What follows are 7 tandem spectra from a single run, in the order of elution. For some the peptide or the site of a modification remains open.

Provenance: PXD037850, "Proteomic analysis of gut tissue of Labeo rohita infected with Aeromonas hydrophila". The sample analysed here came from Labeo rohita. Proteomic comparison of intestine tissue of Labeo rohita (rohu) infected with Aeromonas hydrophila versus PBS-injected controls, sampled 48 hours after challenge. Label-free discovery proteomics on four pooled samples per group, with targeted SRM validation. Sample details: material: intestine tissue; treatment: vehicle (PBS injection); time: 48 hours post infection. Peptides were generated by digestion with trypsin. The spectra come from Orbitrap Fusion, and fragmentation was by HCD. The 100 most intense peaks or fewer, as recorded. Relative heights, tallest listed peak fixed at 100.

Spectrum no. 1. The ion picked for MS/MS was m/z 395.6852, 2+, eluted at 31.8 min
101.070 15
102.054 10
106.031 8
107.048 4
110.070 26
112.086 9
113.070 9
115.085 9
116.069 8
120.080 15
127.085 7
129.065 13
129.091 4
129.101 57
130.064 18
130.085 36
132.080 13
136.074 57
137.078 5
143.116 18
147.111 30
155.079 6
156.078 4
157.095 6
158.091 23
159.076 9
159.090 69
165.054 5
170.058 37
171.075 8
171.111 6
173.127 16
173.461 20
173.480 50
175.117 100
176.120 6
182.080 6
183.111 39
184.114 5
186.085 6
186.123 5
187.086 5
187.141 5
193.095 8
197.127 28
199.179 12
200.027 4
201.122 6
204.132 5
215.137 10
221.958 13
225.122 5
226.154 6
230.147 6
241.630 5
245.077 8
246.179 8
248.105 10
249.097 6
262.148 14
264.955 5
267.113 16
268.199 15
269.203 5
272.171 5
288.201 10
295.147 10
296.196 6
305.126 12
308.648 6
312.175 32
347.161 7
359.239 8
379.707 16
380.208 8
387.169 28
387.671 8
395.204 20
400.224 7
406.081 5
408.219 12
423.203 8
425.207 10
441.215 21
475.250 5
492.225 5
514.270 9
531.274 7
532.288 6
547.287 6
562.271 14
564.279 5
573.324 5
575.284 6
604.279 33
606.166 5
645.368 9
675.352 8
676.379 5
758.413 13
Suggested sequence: not identified
Precursor neutral mass: 789.356 Da

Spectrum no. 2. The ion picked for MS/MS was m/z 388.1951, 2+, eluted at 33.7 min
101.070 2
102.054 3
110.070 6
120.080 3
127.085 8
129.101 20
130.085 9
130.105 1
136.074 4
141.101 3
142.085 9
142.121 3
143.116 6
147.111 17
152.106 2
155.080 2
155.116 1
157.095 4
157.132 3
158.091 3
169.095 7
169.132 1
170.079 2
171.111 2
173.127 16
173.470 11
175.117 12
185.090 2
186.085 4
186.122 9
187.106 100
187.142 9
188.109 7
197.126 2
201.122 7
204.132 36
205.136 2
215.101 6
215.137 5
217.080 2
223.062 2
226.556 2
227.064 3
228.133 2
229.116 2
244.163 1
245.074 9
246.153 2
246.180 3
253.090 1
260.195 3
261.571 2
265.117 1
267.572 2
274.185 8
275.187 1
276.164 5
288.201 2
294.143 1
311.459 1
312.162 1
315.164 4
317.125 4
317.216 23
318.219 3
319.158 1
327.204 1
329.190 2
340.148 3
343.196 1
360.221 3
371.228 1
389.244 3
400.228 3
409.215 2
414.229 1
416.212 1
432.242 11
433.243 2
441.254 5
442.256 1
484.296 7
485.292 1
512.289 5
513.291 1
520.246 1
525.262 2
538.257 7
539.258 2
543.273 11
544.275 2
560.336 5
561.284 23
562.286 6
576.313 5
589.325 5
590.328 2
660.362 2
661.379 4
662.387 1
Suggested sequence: DVEDLGK
Certainty: 0.98
Molecular formula: C32H54N8O14
Theoretical neutral mass: 774.3759 Da
Precursor error: -0.4 ppm
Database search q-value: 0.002
Precursor neutral mass: 774.376 Da
Interpreted peaks: y1 147.11, y2 204.13, y3 317.22, y4 432.24, y5 561.28, b2 215.10, y1-H2O 129.10, y1-NH3 130.09, y2-H2O 186.12, y4-H2O 414.23, y5-H2O 543.27, a2 187.11, internal LG-CO 143.12, internal LG 171.11, internal VE-CO 201.12, internal ED-CO 217.08, internal ED-H2O 227.06, internal VE 229.12, internal ED 245.07, imm(E) 102.05, y1-H2O M+1 130.11, a2 M+1 188.11, y2 M+1 205.14, y3 M+1 318.22, y4 M+1 433.24, y5-H2O M+1 544.28, y5 M+1 562.29

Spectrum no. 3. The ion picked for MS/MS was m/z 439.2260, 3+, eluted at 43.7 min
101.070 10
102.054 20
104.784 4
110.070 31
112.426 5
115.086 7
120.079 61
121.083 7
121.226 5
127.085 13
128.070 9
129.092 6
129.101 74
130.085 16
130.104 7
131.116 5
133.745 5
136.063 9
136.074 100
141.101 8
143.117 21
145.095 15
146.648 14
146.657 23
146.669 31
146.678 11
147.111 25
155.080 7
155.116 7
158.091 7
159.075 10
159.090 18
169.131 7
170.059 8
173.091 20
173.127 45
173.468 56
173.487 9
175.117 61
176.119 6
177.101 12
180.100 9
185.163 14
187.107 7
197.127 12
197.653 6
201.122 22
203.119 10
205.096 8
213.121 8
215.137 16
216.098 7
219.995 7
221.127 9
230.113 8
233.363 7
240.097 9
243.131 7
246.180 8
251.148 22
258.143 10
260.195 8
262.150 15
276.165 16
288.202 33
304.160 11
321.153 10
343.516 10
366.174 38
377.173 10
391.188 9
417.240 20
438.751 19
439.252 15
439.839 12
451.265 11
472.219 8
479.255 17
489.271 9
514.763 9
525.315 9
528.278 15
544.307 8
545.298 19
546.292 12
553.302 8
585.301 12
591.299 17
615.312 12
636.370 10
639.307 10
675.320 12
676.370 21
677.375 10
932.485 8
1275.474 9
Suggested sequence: LHDLYEQEIR
Certainty: 0.95
Molecular formula: C58H90N16O19
Theoretical neutral mass: 1314.6568 Da
Precursor error: -0.5 ppm
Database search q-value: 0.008
Precursor neutral mass: 1314.656 Da
Interpreted peaks: y1 175.12, y2 288.20, y3 417.24, y4 545.30, b2 251.15, b3 366.17, b4 479.26, y1-NH3 158.09, y4-NH3 528.28, y7-H2O 932.49, b6-H2O^2+ 377.17, a4 451.27, imm(Q) 101.07, imm(E) 102.05, imm(H) 110.07, imm(Y) 136.07, y1 M+1 176.12

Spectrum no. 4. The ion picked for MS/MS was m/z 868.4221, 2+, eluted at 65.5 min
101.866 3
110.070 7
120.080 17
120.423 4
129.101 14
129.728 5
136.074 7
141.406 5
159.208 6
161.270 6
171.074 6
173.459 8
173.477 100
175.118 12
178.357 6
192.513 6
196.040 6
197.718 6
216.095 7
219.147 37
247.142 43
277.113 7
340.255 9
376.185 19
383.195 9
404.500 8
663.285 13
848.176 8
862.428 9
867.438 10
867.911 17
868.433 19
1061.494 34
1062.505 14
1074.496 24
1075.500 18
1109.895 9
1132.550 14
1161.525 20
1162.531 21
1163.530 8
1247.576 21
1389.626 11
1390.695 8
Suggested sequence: VFEIDAPTTVGEDTNK
Certainty: 0.90
Molecular formula: C75H118N18O29
Theoretical neutral mass: 1734.8312 Da
Precursor error: -0.9 ppm
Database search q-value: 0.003
Taxon: Labeo rohita
Precursor neutral mass: 1734.830 Da
Interpreted peaks: y6 663.29, y10 1061.49, y11 1132.55, y12 1247.58, b2 247.14, b3 376.19, y1-H2O 129.10, a2 219.15, imm(F) 120.08, y10 M+1 1062.51

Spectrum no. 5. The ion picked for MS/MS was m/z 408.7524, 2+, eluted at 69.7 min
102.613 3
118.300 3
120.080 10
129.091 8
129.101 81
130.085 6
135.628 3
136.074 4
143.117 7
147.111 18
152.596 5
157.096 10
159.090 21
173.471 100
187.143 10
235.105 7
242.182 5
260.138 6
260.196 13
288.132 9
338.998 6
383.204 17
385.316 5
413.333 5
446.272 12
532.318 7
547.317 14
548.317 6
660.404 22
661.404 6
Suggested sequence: GVLTWLK
Certainty: 0.95
Molecular formula: C40H65N9O9
Theoretical neutral mass: 815.4905 Da
Precursor error: -0.3 ppm
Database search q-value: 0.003
Taxon: Labeo rohita
Precursor neutral mass: 815.490 Da
Interpreted peaks: y1 147.11, y2 260.20, y3 446.27, y4 547.32, y5 660.40, b2 157.10, y1-NH3 130.09, a2 129.10, a3 242.18, internal TW-CO 260.14, internal TW 288.13, imm(W) 159.09, y4 M+1 548.32, y5 M+1 661.40

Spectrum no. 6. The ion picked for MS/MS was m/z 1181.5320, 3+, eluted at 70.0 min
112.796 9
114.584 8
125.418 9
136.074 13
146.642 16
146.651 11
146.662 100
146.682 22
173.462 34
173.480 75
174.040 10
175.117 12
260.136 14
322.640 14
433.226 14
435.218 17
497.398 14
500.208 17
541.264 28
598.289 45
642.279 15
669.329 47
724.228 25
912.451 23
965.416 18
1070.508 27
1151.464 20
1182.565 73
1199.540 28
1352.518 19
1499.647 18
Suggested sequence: unknown
Precursor neutral mass: 3541.574 Da

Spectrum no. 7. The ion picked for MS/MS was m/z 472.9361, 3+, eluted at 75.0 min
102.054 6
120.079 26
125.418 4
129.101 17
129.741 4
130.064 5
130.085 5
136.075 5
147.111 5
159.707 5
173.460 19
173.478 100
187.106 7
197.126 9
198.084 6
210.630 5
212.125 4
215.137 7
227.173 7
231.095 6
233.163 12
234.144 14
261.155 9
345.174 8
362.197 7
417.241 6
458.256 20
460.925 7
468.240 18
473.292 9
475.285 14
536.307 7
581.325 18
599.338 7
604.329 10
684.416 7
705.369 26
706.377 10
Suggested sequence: ELKDLLTELQSK
Certainty: 0.99
Molecular formula: C62H109N15O22
Theoretical neutral mass: 1415.7872 Da
Precursor error: -0.5 ppm
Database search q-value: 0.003
Taxon: Labeo rohita
Precursor neutral mass: 1415.786 Da
Interpreted peaks: y1 147.11, y2 234.14, y3 362.20, y4 475.29, y5 604.33, y6 705.37, b5 599.34, y1-H2O 129.10, y1-NH3 130.09, y3-NH3 345.17, y4-NH3 458.26, b4-H2O 468.24, b5-H2O 581.33, a1 102.05, a2 215.14, y6 M+1 706.38